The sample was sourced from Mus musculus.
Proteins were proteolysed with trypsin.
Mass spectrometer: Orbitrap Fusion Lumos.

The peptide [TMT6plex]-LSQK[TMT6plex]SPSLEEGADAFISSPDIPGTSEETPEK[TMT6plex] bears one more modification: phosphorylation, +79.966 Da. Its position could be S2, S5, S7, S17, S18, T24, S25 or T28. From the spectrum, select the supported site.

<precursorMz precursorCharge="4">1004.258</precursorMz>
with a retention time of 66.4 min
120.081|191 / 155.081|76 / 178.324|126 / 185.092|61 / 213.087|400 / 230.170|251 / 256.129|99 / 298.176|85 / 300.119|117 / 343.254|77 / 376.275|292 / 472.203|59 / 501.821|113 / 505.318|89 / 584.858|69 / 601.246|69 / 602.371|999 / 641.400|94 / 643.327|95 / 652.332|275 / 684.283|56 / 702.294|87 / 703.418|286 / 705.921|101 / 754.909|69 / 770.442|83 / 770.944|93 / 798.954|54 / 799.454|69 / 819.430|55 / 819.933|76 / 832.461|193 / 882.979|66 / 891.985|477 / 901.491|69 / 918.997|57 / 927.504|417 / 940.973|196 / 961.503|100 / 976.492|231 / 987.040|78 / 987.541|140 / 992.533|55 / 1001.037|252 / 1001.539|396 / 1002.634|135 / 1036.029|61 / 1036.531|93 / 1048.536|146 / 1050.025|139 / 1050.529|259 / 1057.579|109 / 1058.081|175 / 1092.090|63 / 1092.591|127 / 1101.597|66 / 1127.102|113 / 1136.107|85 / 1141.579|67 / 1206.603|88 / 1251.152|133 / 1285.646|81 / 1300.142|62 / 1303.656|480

Localized to S7: [TMT6plex]-LSQK[TMT6plex]SPS[Phospho]LEEGADAFISSPDIPGTSEETPEK[TMT6plex]. The evidence from b5²⁺ at 501.821 and b5 at 1002.634 fits S7 and not S5. A fit to b5²⁺ at 501.821 and b5 at 1002.634 is obtained with S7 and not with S2. The observation of b13²⁺ at 940.973, b14²⁺ at 976.492 and b15²⁺ at 1050.025 is consistent with S7 and inconsistent with S17.

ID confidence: 95%
Labelled peaks: 376.275 [y1]; 505.318 [y2]; 602.371 [y3]; 703.418 [y4]; 832.461 [y5]; 961.503 [y6]; 1048.536 [y7]; 1206.603 [y9]; 1303.656 [y10]; 652.332 [y10²⁺]; 343.254 [b1]; 1002.634 [b5]; 501.821 [b5²⁺]; 754.909 [b9²⁺]; 819.430 [b10²⁺]; 940.973 [b13²⁺]; 976.492 [b14²⁺]; 1050.025 [b15²⁺]; 1285.646 [y10-H2O]; 643.327 [y10-H2O²⁺]; 584.858 [b7-H3PO4²⁺]; 641.400 [b8-H3PO4²⁺]; 705.921 [b9-H3PO4²⁺]; 770.442 [b10-H3PO4²⁺]; 798.954 [b11-H3PO4²⁺]; 891.985 [b13-H3PO4²⁺]; 927.504 [b14-H3PO4²⁺]; 1001.037 [b15-H3PO4²⁺]; 1057.579 [b16-H3PO4²⁺]; 1141.579 [b17-NH3²⁺]; 155.081 [internal PG]; 185.092 [internal SP]; 213.087 [internal PD]; 256.129 [internal PGT]; 300.119 [internal SPD]; 472.203 [internal PGTSE]; 601.246 [internal PGTSEE]; 120.081 [immonium F]; 230.170 [tag ion]; 770.944 [b10-H3PO4²⁺+i]; 799.454 [b11-H3PO4²⁺+i]; 819.933 [b10²⁺+i]; 1001.539 [b15-H3PO4²⁺+i]; 1050.529 [b15²⁺+i]; 1058.081 [b16-H3PO4²⁺+i]